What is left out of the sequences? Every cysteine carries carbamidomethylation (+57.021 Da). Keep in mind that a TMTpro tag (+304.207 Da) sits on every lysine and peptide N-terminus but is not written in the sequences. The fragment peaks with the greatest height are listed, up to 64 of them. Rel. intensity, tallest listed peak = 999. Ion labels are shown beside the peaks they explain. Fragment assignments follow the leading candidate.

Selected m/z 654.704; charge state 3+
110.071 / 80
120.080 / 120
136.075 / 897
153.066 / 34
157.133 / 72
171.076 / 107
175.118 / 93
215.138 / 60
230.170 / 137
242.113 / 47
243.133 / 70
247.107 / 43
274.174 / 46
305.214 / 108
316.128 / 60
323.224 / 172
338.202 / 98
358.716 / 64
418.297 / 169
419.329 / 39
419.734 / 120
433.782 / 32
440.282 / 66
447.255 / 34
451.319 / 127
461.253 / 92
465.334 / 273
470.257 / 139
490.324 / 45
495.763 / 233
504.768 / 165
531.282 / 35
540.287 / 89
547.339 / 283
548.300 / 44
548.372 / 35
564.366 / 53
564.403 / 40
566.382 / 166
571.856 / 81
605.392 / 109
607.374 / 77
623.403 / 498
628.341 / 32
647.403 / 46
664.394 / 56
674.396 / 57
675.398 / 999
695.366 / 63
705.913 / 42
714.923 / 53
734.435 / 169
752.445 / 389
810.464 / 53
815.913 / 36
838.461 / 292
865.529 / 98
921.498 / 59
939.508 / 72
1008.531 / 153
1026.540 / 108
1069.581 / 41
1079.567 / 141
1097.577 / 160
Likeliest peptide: none found

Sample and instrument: Taxon: Homo sapiens. Enzyme used for proteolysis: trypsin. The fragmentation method was HCD, and the measurements were made on Orbitrap Exploris 480.